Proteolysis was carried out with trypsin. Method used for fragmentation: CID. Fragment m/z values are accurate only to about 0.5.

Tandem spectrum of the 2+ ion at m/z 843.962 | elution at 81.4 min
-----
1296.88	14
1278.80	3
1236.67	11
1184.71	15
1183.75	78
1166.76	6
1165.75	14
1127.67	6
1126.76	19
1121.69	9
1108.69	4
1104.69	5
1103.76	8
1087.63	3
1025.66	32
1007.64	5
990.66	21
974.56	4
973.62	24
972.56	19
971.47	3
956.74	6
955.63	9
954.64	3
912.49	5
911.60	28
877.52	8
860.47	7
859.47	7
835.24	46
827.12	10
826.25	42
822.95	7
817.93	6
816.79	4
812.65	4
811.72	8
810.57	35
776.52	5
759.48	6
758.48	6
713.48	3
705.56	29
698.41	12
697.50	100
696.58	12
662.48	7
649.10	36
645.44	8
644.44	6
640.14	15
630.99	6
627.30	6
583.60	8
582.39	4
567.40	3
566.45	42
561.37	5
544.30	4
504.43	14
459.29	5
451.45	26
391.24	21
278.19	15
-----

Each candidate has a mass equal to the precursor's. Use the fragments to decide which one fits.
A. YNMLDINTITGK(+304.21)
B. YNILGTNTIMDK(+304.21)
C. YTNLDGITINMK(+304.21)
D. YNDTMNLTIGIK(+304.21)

Choice B, YNILGTNTIMDK(+304.21). Compare the matched b and y ions: 8 for A, 21 for B, 4 for C and 5 for D.

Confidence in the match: 99%
Fragment assignments:
451.45: y1
566.45: y2
697.50: y3
810.57: y4
911.60: y5
1025.66: y6
1126.76: y7
1183.75: y8
1296.88: y9
649.10: y9++
705.56: y10++
278.19: b2
391.24: b3
504.43: b4
561.37: b5
662.48: b6
776.52: b7
877.52: b8
990.66: b9
1121.69: b10
1236.67: b11
1007.64: y6-H2O
1108.69: y7-H2O
1165.75: y8-H2O
1278.80: y9-H2O
640.14: y9-H2O++
696.58: y10-H2O++
544.30: b5-NH3
644.44: b6-H2O
645.44: b6-NH3
758.48: b7-H2O
759.48: b7-NH3
859.47: b8-H2O
860.47: b8-NH3
972.56: b9-H2O
973.62: b9-NH3
1103.76: b10-H2O
835.24: prec-H2O++
567.40: y2 M+1
698.41: y3 M+1
811.72: y4 M+1
912.49: y5 M+1
974.56: b9-NH3 M+1
1127.67: y7 M+1
1184.71: y8 M+1